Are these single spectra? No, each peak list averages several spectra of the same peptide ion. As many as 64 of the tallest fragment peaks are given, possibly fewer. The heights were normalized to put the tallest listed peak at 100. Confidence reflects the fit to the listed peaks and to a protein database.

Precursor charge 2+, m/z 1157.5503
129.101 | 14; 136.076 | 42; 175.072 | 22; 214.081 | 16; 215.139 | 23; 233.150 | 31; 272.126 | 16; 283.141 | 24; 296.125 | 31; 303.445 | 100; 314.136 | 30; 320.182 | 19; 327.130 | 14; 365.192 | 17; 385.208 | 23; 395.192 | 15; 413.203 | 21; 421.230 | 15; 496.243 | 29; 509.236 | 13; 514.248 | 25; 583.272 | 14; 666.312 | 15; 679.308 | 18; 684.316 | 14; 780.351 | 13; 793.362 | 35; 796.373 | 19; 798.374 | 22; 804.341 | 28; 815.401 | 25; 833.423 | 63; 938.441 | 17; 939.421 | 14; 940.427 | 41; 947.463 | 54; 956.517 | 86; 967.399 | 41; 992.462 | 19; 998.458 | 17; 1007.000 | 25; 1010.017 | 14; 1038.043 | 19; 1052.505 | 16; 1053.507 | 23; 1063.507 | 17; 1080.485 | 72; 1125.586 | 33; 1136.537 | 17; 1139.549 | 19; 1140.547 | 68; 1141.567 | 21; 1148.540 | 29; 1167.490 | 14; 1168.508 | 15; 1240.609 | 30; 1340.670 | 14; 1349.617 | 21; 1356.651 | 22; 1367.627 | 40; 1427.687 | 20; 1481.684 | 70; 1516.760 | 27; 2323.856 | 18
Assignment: GKDTDTGEYISSINPDTVTSTL (confidence 90%)
PTMs: none
Bonds covered: 8 of 21
Labelled peaks: 136.076 (immonium Y) | 215.139 (y2-H2O) | 233.150 (y2) | 283.141 (b3-H2O) | 296.125 (internal PDT-H2O) | 314.136 (internal PDT) | 320.182 (y3) | 327.130 (internal NPD) | 413.203 (internal PDTV) | 421.230 (y4) | 514.248 (internal PDTVT) | 684.316 (b13²⁺) | 804.341 (b8) | 815.401 (y8-H2O) | 833.423 (y8) | 938.441 (b18-H2O²⁺) | 947.463 (y9) | 967.399 (b9) | 1080.485 (b10) | 1148.540 (precursor-H2O²⁺) | 1349.617 (b13-H2O) | 1367.627 (b13) | 1481.684 (b14)

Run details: Sampled organism(s): Escherichia coli. Fragmentation method: HCD.